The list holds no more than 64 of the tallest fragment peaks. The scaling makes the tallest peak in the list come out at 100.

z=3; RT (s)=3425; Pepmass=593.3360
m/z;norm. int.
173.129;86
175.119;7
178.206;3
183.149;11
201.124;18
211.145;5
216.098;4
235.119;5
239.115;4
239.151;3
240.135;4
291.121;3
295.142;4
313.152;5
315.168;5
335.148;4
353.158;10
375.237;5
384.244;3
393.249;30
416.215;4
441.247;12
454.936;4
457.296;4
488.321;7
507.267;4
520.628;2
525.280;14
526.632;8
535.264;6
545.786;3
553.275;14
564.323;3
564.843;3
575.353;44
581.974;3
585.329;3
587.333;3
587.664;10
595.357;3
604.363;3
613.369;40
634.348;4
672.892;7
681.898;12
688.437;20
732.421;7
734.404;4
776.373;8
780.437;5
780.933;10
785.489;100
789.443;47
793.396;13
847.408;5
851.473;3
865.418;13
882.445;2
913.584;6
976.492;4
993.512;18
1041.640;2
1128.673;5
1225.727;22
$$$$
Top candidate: AGNPRGLAQQQRPKTR
Probability correct: 25%
Other candidates: none in contention
Neutral mass: 1776.986 Da
Peak annotations: 175.119 = y1; 785.489 = y6; 393.249 = y6 2+; 1225.727 = y10; 613.369 = y10 2+; 553.275 = b6; 993.512 = b10; 384.244 = y6-H2O 2+; 604.363 = y10-H2O 2+; 535.264 = b6-H2O; 976.492 = b10-NH3; 587.333 = p-H2O 3+; 587.664 = p-NH3 3+; 441.247 = internal LAQQ

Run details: Origin (species): Macaca mulatta. Conditions of this sample: material: depleted plasma; health: cortical injury of primary motor cortex; time: 14 days after injury (before second infusion). Protease: trypsin. Fragmentation by HCD; spectra measured on Orbitrap Fusion Lumos.